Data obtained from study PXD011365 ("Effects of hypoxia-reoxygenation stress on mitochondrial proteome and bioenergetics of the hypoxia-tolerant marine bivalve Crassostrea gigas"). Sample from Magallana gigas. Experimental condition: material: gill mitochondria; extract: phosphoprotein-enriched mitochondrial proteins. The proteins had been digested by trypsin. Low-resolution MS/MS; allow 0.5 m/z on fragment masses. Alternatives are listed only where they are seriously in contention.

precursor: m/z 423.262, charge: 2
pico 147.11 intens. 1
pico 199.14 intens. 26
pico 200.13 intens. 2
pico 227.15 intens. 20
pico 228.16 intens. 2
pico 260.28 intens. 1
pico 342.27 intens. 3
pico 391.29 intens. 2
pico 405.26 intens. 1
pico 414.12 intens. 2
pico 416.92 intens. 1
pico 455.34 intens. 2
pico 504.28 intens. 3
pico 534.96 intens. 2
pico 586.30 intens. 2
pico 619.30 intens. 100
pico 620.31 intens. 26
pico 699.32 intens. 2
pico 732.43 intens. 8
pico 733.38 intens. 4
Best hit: LLDIMIK
Certainty: fair, 65%
Could also be: LLDIMLK [speculative, 30%]
Assigned peaks under the best match: y5 619.30, y5 M+1 620.31, a2 199.14, b2 227.15, y6 732.43, y6 M+1 733.38, y4 504.28, b3 342.27, b6 699.32, b5 586.30, y1 147.11